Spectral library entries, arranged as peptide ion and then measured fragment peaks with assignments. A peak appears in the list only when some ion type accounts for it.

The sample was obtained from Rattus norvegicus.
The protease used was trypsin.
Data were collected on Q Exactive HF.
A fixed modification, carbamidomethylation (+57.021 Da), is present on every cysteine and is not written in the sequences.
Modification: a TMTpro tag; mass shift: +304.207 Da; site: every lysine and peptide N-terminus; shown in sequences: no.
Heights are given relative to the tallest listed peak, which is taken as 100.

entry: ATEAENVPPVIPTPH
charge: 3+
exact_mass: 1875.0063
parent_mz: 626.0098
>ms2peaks
110.071|61 [H immonium]; 156.077|24 [y(1)]; 169.134|13 [int. VP-CO]
195.113|5 [int. PP]; 197.128|21 [int. VP]; 201.087|10 [int. EA]
226.082|12 [int. EN-H2O]; 235.119|21 [y(2)-H2O]; 244.093|7 [int. EN]
253.130|77 [y(2)]; 294.181|21 [int. VPP]; 305.214|14 [intact tag]
310.213|10 [int. PVI]; 348.257|13 [a(1)]; 376.252|20 [b(1)]
407.265|33 [int. PPVI]; 433.219|20 [y(4)-H2O]; 451.230|50 [y(4)]
477.299|12 [b(2)]; 564.313|16 [y(5)]; 578.347|6 [a(3)]
605.368|19 [int. PPVIPT]; 606.341|69 [b(3)]; 659.369|5 [b(4)-H2O]
677.378|62 [b(4)]; 760.436|36 [y(7)]; 778.427|10 [a(5)]
806.421|87 [b(5)]; 839.476|23 [y(8)-H2O]; 857.488|92 [y(8)]
892.467|14 [a(6)]; 902.447|6 [b(6)-H2O]; 920.464|100 [b(6)]
991.538|7 [a(7)]; 1019.533|22 [b(7)]
Confidence in the match: secure, 99%

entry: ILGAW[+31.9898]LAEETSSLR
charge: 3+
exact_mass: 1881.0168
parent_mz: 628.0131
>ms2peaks
157.134|2 [int. LA-CO]; 158.092|3 [y(1)-NH3]; 173.092|3 [int. AE-CO]
175.119|13 [y(1)]; 185.128|2 [int. LA]; 201.087|5 [int. AE]
241.082|2 [int. EE-H2O]; 259.092|2 [int. EE]; 271.177|3 [y(2)-NH3]
288.203|3 [y(2)]; 290.114|2 [int. AW[+31.9898]]; 305.215|6 [intact tag]
347.135|3 [int. GAW[+31.9898]]; 358.209|2 [y(3)-NH3]; 375.235|7 [y(3)]
390.304|8 [a(1)]; 418.299|30 [b(1)]; 460.219|2 [int. LGAW[+31.9898]]
462.267|13 [y(4)]; 531.383|21 [b(2)]; 545.304|2 [y(5)-H2O]
563.315|30 [y(5)]; 588.404|32 [b(3)]; 631.446|5 [a(4)]
659.441|33 [b(4)]; 674.347|7 [y(6)-H2O]; 692.358|40 [y(6)]
803.389|13 [y(7)-H2O]; 821.400|63 [y(7)]; 849.516|16 [a(5)]
874.425|8 [y(8)-H2O]; 877.510|100 [b(5)]; 892.437|66 [y(8)]
962.600|3 [a(6)]; 987.509|2 [y(9)-H2O]; 990.594|10 [b(6)]
1005.521|15 [y(9)]; 1061.632|4 [b(7)]; 1206.564|2 [y(10)-NH3]
1223.588|2 [y(10)]
Confidence in the match: probable, 90%

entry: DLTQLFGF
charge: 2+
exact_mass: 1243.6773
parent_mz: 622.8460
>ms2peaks
120.081|93 [F immonium]; 166.086|15 [y(1)]; 205.097|8 [y(2)-H2O]
223.108|12 [y(2)]; 233.165|5 [int. LF-CO]; 261.160|2 [int. LF]
305.215|7 [intact tag]; 370.176|3 [y(3)]; 420.241|20 [b(1)]
505.331|3 [a(2)]; 533.326|28 [b(2)]; 616.363|57 [b(3)-H2O]
634.373|26 [b(3)]; 734.439|11 [a(4)]; 744.421|22 [b(4)-H2O]
762.432|100 [b(4)]; 847.521|8 [a(5)]; 875.516|28 [b(5)]
Confidence in the match: secure, 99%

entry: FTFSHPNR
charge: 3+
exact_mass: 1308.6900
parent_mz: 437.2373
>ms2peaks
110.071|100 [H immonium]; 112.087|3 [R-NH3 immonium]; 120.081|59 [F immonium]
158.092|3 [y(1)-NH3]; 175.119|24 [y(1)]; 193.611|2 [y(3)++]
197.103|5 [int. SH-CO]; 207.088|1 [int. SH-H2O]; 212.103|6 [int. PN]
225.098|5 [int. SH]; 235.119|2 [int. HP]; 262.143|9 [y(4)++]
272.135|8 [y(2)-NH3]; 289.162|6 [y(2)]; 305.214|9 [intact tag]
368.204|5 [y(3)-H2O]; 369.188|18 [y(3)-NH3]; 386.214|84 [y(3)]
424.288|7 [a(1)]; 452.283|32 [b(1)]; 473.213|1 [int. TFSH]
506.245|2 [y(4)-NH3]; 523.273|14 [y(4)]; 525.335|4 [a(2)]
535.319|12 [b(2)-H2O]; 553.330|34 [b(2)]; 592.294|3 [y(5)-H2O]
593.277|2 [y(5)-NH3]; 610.305|26 [y(5)]; 672.404|9 [a(3)]
682.388|4 [b(3)-H2O]; 700.399|18 [b(3)]; 739.357|2 [y(6)-H2O]
757.373|12 [y(6)]; 759.436|9 [a(4)]; 769.420|13 [b(4)-H2O]
787.430|19 [b(4)]; 858.421|19 [y(7)]; 1309.694|1 [precursor]
Confidence in the match: secure, 99%